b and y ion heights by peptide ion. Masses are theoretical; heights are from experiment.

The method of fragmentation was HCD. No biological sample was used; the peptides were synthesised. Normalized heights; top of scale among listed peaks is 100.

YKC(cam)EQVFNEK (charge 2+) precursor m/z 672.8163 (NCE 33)
147.113 = 25 "y(1)"
276.155 = 19 "y(2)"
292.166 = 41 "b(2)"
355.152 = 6 "b(5)^2"
390.198 = 28 "y(3)"
452.196 = 21 "b(3)"
527.237 = 6 "y(8)^2"
537.267 = 48 "y(4)"
581.239 = 5 "b(4)"
591.285 = 40 "y(9)^2"
636.335 = 20 "y(5)"
709.297 = 6 "b(5)"
764.394 = 14 "y(6)"
808.366 = 11 "b(6)"
893.436 = 20 "y(7)"
955.434 = 11 "b(7)"
1053.467 = 100 "y(8)"
1069.477 = 6 "b(8)"
1181.562 = 4 "y(9)"
1198.520 = 4 "b(9)"

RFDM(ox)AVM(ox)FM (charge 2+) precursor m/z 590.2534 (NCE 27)
150.058 = 19 "y(1)"
297.127 = 58 "y(2)"
319.142 = 2 "b(5)^2"
368.676 = 25 "b(6)^2"
419.204 = 7 "b(3)"
442.194 = 39 "b(7)^2"
444.162 = 21 "y(3)"
515.728 = 4 "b(8)^2"
566.239 = 6 "b(4)"
614.268 = 3 "y(5)"
637.276 = 20 "b(5)"
736.345 = 65 "b(6)"
883.380 = 100 "b(7)"
1030.448 = 23 "b(8)"

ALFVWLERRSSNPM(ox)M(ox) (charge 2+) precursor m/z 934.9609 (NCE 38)
166.053 = 79 "y(1)"
185.128 = 68 "b(2)"
313.089 = 32 "y(2)"
332.197 = 100 "b(3)"
410.141 = 18 "y(3)"
431.265 = 33 "b(4)"
586.340 = 19 "b(9)^2"
617.345 = 11 "b(5)"
730.394 = 36 "b(12)^2"
778.920 = 14 "b(13)^2"

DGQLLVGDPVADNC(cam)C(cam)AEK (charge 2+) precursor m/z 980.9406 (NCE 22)
147.113 = 3 "y(1)"
301.114 = 21 "b(3)"
414.198 = 30 "b(4)"
527.282 = 48 "b(5)"
626.351 = 46 "b(6)"
683.372 = 12 "b(7)"
774.345 = 6 "y(14)^2"
781.297 = 7 "y(6)"
798.399 = 20 "b(8)"
830.887 = 7 "y(15)^2"
896.324 = 5 "y(7)"
967.361 = 17 "y(8)"
994.520 = 8 "b(10)"
1065.557 = 3 "b(11)"
1163.482 = 60 "y(10)"
1278.509 = 16 "y(11)"
1335.530 = 100 "y(12)"
1434.599 = 48 "y(13)"
1547.683 = 14 "y(14)"

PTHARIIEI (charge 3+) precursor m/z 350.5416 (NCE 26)
132.102 = 56 "y(1)"
168.587 = 3 "b(3)^2"
199.108 = 13 "b(2)"
261.145 = 2 "y(2)"
282.156 = 73 "b(5)^2"
336.167 = 4 "b(3)"
338.698 = 100 "b(6)^2"
395.240 = 80 "b(7)^2"
459.761 = 74 "b(8)^2"
563.305 = 15 "b(5)"
676.389 = 39 "b(6)"
789.473 = 11 "b(7)"